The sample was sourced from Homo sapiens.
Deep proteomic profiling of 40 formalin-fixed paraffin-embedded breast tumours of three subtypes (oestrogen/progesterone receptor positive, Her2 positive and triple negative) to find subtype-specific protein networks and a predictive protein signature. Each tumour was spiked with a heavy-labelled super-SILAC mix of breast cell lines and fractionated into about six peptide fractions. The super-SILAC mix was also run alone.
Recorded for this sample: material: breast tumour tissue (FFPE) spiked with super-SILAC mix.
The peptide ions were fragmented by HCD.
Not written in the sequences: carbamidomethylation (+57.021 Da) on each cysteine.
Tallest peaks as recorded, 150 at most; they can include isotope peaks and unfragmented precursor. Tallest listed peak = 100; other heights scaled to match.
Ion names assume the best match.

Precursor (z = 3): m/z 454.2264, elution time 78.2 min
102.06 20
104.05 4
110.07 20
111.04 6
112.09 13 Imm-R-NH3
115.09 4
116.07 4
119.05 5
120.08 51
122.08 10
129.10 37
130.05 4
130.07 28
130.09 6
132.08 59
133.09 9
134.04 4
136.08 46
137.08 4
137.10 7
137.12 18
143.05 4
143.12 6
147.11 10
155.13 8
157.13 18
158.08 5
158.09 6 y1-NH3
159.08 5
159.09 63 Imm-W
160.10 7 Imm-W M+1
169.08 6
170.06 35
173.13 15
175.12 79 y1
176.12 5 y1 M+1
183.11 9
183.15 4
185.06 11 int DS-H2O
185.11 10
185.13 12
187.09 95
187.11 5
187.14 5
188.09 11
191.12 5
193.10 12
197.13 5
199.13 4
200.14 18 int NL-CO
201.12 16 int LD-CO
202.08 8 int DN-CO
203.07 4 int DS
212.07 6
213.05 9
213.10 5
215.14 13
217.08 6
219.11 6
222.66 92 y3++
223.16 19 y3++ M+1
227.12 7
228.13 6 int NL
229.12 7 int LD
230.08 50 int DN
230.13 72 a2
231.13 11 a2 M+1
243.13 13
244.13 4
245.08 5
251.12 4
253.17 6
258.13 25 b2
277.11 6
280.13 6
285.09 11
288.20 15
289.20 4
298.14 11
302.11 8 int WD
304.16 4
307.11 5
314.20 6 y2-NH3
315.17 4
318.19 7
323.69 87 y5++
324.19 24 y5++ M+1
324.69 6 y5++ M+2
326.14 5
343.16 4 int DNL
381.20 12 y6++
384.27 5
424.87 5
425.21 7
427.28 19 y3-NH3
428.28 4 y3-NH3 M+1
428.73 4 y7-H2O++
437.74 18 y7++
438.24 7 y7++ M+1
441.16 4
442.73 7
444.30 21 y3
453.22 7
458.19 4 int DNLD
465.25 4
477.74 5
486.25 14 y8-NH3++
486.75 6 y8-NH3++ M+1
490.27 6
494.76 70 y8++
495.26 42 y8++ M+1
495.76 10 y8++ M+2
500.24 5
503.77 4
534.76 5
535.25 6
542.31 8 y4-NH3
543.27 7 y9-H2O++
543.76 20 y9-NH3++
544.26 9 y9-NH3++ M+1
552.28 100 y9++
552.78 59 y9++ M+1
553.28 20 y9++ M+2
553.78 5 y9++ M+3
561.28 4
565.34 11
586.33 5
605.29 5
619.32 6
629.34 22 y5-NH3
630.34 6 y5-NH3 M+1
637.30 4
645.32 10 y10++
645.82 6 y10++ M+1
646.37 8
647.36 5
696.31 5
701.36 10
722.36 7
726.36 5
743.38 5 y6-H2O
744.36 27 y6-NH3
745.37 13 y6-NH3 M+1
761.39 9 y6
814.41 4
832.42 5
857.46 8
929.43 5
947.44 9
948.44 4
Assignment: AWDNLDSDIRR
Reliability: 99%
PTMs: none | Monoisotopic mass: 1359.6531 Da | Error: +3.1 ppm | Intensity explained: 55% | Protein: Periostin (POSTN, Q15063) | Observed mass: 1359.657 Da